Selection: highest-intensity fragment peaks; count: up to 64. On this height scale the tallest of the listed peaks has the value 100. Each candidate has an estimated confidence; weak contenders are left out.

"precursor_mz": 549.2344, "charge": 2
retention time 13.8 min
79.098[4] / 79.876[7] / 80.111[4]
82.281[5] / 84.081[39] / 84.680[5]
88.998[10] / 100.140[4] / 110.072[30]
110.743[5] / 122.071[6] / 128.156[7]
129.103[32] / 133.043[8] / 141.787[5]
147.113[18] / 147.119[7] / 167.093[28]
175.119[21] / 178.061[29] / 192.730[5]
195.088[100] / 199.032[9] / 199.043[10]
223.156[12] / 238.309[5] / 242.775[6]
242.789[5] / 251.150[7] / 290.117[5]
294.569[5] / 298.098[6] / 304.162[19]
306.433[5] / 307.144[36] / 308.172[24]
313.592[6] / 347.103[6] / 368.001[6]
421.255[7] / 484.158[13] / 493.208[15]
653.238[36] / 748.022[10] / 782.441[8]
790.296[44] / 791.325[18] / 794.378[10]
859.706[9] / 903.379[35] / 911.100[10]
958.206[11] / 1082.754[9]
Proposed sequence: GHLHC(cam)GEC(cam)K
Certainty: confident
Molecular formula: C43H68N16O14S2; Precursor mass error: +0.0 ppm; Share of listed intensity explained: 65%; Neutral mass: 1096.454 Da; Residues whose order the peaks leave open: G1-H2, G6-E7
Fragment assignments:
- 84.081: imm. K-17
- 110.072: imm. H
- 129.103: y1-18
- 133.043: imm. C(cam)
- 147.113: y1
- 167.093: a2
- 195.088: b2
- 223.156: int(HL-28)
- 251.150: int(HL)
- 290.117: y2-17
- 298.098: int(HC(cam))
- 307.144: y2
- 308.172: b3
- 347.103: int(C(cam)GE)
- 484.158: int(HC(cam)GE)
- 493.208: y4
- 653.238: y5
- 790.296: y6
- 791.325: b7
- 903.379: y7

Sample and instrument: Sample organism: Schistosoma mansoni. Digested with trypsin.